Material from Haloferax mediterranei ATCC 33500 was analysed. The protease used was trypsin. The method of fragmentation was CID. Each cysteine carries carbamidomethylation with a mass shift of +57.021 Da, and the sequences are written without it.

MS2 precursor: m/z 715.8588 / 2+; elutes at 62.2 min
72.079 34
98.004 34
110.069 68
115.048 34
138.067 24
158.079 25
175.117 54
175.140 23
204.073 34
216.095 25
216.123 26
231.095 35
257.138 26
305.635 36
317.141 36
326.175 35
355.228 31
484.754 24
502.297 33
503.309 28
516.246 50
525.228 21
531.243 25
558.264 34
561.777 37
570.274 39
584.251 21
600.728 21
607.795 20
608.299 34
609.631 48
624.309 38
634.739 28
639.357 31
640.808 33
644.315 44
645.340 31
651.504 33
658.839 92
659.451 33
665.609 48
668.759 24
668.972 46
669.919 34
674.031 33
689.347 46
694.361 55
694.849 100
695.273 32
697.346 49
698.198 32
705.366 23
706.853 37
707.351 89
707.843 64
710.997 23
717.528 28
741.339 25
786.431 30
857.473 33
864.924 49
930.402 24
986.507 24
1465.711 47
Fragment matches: 175.117: y1 +R | 502.297: y4 +VLD | 639.357: y5 +H | 786.431: y6 +F | 857.473: y7 +A | 608.299: y10²⁺ +TEQ | 658.839: y11²⁺ +T | 115.048: b1 +[Carbamyl]-A | 216.095: b2 +T | 317.141: b3 +T | 484.754: y8-NH3²⁺ | 706.853: parent-H2O²⁺ | 707.351: parent-NH3²⁺ | 72.079: V immonium | 110.069: H immonium
Candidates, best first:
  [Carbamyl]-ATTEQAFHVLDR	leaning, 80%
Precursor neutral mass: 1429.703 Da